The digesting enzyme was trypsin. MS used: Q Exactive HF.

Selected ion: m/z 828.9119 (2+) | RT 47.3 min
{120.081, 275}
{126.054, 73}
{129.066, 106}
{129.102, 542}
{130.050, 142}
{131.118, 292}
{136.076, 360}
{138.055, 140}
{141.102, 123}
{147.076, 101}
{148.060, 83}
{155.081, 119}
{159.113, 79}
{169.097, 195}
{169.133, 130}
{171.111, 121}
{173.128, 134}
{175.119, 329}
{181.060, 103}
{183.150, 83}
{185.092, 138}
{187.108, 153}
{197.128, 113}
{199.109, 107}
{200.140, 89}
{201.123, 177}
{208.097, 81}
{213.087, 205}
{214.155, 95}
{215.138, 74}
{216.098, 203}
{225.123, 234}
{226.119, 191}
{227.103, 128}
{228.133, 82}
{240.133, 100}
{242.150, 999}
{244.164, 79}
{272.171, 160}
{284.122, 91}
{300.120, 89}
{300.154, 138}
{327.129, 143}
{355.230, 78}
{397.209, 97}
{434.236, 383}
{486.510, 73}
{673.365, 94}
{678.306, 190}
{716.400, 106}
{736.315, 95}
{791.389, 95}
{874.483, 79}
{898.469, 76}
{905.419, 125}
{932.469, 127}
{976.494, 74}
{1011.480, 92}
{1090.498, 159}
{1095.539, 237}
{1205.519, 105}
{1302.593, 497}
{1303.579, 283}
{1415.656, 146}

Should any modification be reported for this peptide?
No, none.

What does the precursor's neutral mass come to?
The expression (m/z − 1.00728) × 2 evaluates to 1655.809 Da.

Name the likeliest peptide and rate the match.
LQLPDNANLEDSTAR [firm]

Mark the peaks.
m/z 175.119: y1
m/z 214.155: a2
m/z 225.123: b2-NH3
m/z 242.150: b2
m/z 327.129: internal PDN
m/z 355.230: b3
m/z 434.236: y4
m/z 678.306: y6
m/z 791.389: y7
m/z 1302.593: y12

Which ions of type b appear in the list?
b2 and b3.

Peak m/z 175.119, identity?
m/z 175.119 represents y1, namely the last residue (R), charge 1+.

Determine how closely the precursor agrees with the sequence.
Using the theoretical m/z of 828.9130, one obtains an error of -1.3 ppm.

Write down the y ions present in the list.
y1, y4, y6, y7 and y12.